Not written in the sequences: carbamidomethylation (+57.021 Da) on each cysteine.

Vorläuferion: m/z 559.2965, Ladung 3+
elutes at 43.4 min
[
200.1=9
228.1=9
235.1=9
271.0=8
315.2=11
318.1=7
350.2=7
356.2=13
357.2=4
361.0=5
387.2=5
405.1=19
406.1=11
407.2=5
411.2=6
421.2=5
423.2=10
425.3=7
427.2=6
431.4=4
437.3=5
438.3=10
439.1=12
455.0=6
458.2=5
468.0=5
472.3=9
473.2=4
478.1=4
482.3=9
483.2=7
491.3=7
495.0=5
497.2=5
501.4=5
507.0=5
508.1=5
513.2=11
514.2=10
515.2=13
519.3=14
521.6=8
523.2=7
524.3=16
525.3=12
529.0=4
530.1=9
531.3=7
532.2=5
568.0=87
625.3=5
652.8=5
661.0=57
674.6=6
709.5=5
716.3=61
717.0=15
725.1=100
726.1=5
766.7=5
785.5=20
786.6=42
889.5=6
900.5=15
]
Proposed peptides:
- NLQADPHDPTSILVR, 99%
Modified residues: none
Chemical formula: C72H118N22O24
Explained intensity: 45%
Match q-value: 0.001
Organism: Trypanosoma cruzi
Measured neutral mass: 1674.868 Da
Order not fixed by the main ion series: N1-L2, P9-I12, L13-R15
Identified fragments: 725.1 [y13 2+]; 568.0 [y10 2+]; 661.0 [y12 2+]; 785.5 [y7]; 524.3 [b5-H2O]; 900.5 [y8]; 519.3 [y9 2+]; 356.2 [b3]; 200.1 [a2]; 482.3 [y4-H2O]; 228.1 [b2]; 427.2 [b4]; 387.2 [y3]; 357.2 [b3 M+1]

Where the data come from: The material is from Trypanosoma cruzi Dm28c. Sample details: strain: Dm28c; genotype: wild type. The protein sample was treated with trypsin for digestion. The peptides were measured on LTQ Orbitrap XL ETD. The fragment scans are low resolution (about ±0.5 m/z).